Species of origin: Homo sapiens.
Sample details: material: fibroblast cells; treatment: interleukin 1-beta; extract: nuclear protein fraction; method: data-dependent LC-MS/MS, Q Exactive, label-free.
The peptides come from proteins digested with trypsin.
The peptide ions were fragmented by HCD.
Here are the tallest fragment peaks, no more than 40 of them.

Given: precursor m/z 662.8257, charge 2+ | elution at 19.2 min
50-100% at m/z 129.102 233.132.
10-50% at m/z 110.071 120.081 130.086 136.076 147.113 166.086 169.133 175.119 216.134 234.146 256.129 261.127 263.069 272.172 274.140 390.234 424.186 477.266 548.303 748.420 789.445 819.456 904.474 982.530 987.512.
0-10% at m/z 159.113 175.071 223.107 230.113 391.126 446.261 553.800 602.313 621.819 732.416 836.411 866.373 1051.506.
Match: SSVM[Oxidation]DGAIASGVSK - 0.99
Share of listed intensity explained: 45% | Bond coverage: 9 of 13 | Species: Homo sapiens
Peak identities: y1 at 147.113; y2 at 234.146; y4 at 390.234; y5 at 477.266; y6 at 548.303; y9 at 789.445; y10 at 904.474; y11 at 1051.506; b2 at 175.071; b3 at 274.140; y1-H2O at 129.102; y1-NH3 at 130.086; y2-H2O at 216.134; y11-CH4SO at 987.512; b3-H2O at 256.129; int M[Oxidation]DGA at 391.126